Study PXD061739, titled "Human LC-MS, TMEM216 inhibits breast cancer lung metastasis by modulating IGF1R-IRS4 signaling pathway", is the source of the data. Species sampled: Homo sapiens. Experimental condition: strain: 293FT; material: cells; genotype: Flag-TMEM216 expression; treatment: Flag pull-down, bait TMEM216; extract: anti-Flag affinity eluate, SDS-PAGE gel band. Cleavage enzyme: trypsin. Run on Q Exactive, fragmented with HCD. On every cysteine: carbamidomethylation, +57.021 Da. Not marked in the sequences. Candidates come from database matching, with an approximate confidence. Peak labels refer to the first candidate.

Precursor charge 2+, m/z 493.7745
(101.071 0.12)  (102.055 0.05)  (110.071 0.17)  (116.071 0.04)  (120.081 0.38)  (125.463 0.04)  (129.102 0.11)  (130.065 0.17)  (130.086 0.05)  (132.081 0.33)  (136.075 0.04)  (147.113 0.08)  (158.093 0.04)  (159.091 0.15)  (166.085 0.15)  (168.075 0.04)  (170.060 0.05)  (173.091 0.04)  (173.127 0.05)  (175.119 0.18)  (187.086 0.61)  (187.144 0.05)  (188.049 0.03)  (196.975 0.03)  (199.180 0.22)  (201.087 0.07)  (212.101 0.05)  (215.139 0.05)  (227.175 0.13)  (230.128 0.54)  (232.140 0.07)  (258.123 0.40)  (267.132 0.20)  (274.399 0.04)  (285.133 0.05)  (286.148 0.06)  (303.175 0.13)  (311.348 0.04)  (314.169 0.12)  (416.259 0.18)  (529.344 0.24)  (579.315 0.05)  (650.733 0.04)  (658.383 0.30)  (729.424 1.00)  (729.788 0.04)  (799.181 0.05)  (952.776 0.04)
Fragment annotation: immonium E at 102.055; y1-NH3 at 158.093; immonium W at 159.091; AE-CO internal at 173.091; y1 at 175.119; LL-CO internal at 199.180; AE internal at 201.087; LL internal at 227.175; a2 at 230.128; y2 at 232.140; b2 at 258.123; y3-NH3 at 286.148; y3 at 303.175; AEL internal at 314.169; y4 at 416.259; y5 at 529.344; y6 at 658.383; y7 at 729.424
Top hit: AWAELLAGR, 0.99
Elemental formula: C45H71N13O12 | Calculated monoisotopic mass: 985.5345 Da | Precursor error: -0.1 ppm | Matched intensity: 55% | Backbone bonds with an ion: 7 of 8 | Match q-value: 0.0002 | Protein's organism: Homo sapiens | Precursor neutral mass: 985.534 Da